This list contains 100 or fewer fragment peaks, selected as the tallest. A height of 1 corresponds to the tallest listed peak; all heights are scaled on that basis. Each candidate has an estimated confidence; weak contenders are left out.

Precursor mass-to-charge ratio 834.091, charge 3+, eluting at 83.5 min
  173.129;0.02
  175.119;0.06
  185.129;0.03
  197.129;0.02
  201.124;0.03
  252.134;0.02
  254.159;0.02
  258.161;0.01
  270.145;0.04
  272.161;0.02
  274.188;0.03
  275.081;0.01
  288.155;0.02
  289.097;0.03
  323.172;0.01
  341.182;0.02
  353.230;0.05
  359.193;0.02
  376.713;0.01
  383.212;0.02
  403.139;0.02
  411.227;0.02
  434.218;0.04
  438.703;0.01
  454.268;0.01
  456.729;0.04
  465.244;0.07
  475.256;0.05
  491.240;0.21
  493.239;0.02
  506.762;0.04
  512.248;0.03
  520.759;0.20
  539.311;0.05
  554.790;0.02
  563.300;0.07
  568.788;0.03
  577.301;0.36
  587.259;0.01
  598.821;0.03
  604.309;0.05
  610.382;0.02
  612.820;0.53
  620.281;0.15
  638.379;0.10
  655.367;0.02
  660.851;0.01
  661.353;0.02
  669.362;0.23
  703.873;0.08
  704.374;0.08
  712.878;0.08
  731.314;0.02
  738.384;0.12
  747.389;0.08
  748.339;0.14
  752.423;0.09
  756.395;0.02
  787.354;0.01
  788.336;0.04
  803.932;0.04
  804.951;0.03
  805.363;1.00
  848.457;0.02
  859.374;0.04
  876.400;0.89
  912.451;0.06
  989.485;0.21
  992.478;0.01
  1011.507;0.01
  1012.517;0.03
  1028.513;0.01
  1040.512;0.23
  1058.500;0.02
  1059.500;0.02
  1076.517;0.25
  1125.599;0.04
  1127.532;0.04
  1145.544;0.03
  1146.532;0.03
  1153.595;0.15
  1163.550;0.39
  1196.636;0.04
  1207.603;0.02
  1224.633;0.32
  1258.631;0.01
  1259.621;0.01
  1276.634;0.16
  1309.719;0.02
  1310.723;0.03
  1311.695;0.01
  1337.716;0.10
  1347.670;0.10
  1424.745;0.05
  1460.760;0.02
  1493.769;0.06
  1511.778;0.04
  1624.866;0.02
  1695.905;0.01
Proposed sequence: RPVWVNC[+57.0215]QLALSSLAGQEGC[+57.0215]VR
Confidence in the match: 0.99
Mods: carbamidomethylation on C7 and carbamidomethylation on C20 | Theoretical neutral mass: 2499.2475 Da | Intensity explained: 92% | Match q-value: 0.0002 | Protein: Putative vitellogenin-2 (A0A4D5RG15) | Protein positions: 450-471 | Taxon: Ixodes scapularis | Residues the ladder does not order: R1-P2
Annotated peaks:
175.12 y1
274.19 y2
434.22 y3
491.24 y4
620.28 y5
748.34 y6
805.36 y7
876.40 y8
438.70 y8 2+
989.49 y9
1076.52 y10
1163.55 y11
1276.63 y12
1347.67 y13
1460.76 y14
254.16 b2
353.23 b3
539.31 b4
638.38 b5
752.42 b6
376.71 b6 2+
912.45 b7
456.73 b7 2+
1040.51 b8
520.76 b8 2+
1153.60 b9
577.30 b9 2+
1224.63 b10
612.82 b10 2+
1337.72 b11
669.36 b11 2+
1424.75 b12
712.88 b12 2+
1511.78 b13
756.40 b13 2+
1624.87 b14
1695.91 b15
848.46 b15 2+
731.31 y6-NH3
787.35 y7-H2O
788.34 y7-NH3
859.37 y8-NH3
1058.50 y10-H2O
1059.50 y10-NH3
1145.54 y11-H2O
1146.53 y11-NH3
1258.63 y12-H2O
512.25 b8-NH3 2+
568.79 b9-NH3 2+
1207.60 b10-NH3
604.31 b10-NH3 2+
660.85 b11-NH3 2+
703.87 b12-H2O 2+
1493.77 b13-H2O
747.39 b13-H2O 2+
803.93 b14-H2O 2+
610.38 a5
1012.52 a8
1125.60 a9
1196.64 a10
1309.72 a11
173.13 internal LS-CO
185.13 internal LA
197.13 internal PV
201.12 internal LS
270.15 internal LSS-H2O
272.16 internal ALS
275.08 internal NC[+57.0215]
288.16 internal LSS
289.10 internal C[+57.0215]Q
359.19 internal ALSS
403.14 internal NC[+57.0215]Q
661.35 b11-NH3 2+ iso1
704.37 b12-H2O 2+ iso1
1310.72 a11 iso1

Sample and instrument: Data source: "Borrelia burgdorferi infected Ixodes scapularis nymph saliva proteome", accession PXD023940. Conditions of this sample: organism: Ixodes scapularis; material: saliva. Protein digestion was performed with trypsin. The instrument used was Q Exactive.